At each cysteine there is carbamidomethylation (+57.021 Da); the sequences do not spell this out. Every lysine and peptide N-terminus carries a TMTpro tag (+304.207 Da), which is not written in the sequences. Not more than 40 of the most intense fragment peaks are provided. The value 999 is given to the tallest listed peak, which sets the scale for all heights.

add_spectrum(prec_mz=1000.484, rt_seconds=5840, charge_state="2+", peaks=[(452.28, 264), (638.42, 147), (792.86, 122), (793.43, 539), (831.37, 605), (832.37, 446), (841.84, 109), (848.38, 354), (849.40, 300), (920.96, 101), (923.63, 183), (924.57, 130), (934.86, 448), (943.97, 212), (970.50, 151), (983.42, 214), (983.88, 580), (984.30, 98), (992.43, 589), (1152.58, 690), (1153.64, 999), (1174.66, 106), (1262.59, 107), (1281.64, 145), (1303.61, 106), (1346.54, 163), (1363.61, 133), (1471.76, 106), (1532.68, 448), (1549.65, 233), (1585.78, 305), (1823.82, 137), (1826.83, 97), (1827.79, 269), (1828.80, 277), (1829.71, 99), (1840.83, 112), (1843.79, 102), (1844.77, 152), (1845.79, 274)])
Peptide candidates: unassigned
Measured neutral mass: 1998.953 Da

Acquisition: Species sampled: Streptomyces formicae. The sample: material: whole-cell biomass; medium: SFM agar; time: 5 days growth. The enzyme used for digestion was trypsin. The spectra come from Orbitrap Eclipse, and fragmentation was by CID. Fragment tolerance: 0.5 m/z.